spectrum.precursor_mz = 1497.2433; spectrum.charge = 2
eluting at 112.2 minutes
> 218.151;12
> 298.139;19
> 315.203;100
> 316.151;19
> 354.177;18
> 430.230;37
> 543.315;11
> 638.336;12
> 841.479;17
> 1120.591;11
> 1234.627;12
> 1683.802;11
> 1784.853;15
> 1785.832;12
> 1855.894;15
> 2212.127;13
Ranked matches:
- VSELPAGQGLNAASGEYVDM[Oxidation]FGAGIIDPAK (confidence 60%)
- anything else (confidence 40%)
Neutral mass: 2992.472 Da
Peak annotations: [(218.151, "y(2)"), (298.139, "b(3)-H2O"), (315.203, "y(3)"), (316.151, "b(3)"), (354.177, "PAGQ internal"), (430.230, "y(4)"), (543.315, "y(5)"), (841.479, "y(9)"), (1785.832, "y(17)")]

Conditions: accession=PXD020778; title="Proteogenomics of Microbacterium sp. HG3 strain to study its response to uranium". The sample material stems from Microbacterium sp. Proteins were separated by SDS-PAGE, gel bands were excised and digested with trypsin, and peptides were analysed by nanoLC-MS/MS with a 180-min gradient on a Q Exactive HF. Sample conditions: strain: HG3. Protease used: trypsin. MS instrument: Q Exactive HF.